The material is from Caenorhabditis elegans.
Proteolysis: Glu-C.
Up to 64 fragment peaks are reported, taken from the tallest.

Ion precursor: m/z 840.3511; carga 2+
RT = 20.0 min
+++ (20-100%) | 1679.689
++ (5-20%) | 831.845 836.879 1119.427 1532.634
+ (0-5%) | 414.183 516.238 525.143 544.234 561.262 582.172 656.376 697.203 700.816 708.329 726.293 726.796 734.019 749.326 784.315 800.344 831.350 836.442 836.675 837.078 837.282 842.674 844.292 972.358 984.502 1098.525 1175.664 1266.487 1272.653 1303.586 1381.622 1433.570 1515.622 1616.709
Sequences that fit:
* IDANFFKFDGM(+15.99)DDE [99%]
Mods: oxidation on M11; Calculated mass: 1678.6821 Da; Precursor error: +3.3 ppm; Intensity explained: 79%; Cleavages seen: 9 of 13; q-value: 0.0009; Protein's organism: Caenorhabditis elegans; Precursor neutral mass: 1678.688 Da; Order not shown by the fragments: I1-D2, A3-N4, M11-D13
Ions assigned:
y4+ 525.143
b5-NH3+ 544.234
b5+ 561.262
y5+ 582.172
y6+ 697.203
b6+ 708.329
y12++ 726.293
parent-H2O++ 831.350
parent-NH3++ 831.845
b7+ 836.442
y8+ 972.358
b9+ 1098.525
y9+ 1119.427
y10+ 1266.487
y12-H2O+ 1433.570
b13-NH3+ 1515.622
b13+ 1532.634
parent+ 1679.689